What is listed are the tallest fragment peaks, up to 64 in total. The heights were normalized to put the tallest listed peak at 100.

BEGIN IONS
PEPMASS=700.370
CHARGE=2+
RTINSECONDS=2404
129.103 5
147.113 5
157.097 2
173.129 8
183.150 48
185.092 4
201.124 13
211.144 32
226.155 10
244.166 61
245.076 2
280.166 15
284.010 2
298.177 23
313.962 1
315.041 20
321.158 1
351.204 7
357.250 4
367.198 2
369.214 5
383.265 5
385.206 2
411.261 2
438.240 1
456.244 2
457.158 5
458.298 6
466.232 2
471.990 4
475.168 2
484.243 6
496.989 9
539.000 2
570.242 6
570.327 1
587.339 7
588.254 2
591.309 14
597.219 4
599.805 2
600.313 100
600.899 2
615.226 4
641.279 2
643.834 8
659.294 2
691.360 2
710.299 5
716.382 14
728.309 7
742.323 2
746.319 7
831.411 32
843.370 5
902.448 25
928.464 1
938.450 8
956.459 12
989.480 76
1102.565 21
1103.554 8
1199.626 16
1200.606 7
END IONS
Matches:
  ISPLSADEETIPK - almost certain
Modified residues: none; Formula: C61H102N14O23; Bond coverage: 12 of 12; Organism: Homo sapiens; Residues the ladder does not order: none
Peak labels: {"y1": 147.113, "y2": 244.166, "y3": 357.250, "y4": 458.298, "y5": 587.339, "y6": 716.382, "y7": 831.411, "y8": 902.448, "y9": 989.480, "y10": 1102.565, "y11": 1199.626, "y11++": 600.313, "y12++": 643.834, "b2": 201.124, "b3": 298.177, "b4": 411.261, "y1-H2O": 129.103, "y2-H2O": 226.155, "y11-H2O++": 591.309, "b3-H2O": 280.166, "a2": 173.129, "a4": 383.265, "precursor-H2O++": 691.360, "int(SP-CO)": 157.097, "int(PL-CO)": 183.150, "int(SP)": 185.092, "int(PL)": 211.144, "int(DE)": 245.076, "int(PLSA)": 369.214, "int(SPLS)": 385.206, "int(DEET)": 475.168, "int(PLSAD)": 484.243}

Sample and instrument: Sample from Homo sapiens. Digestion enzyme: trypsin. How were the ions fragmented? By HCD.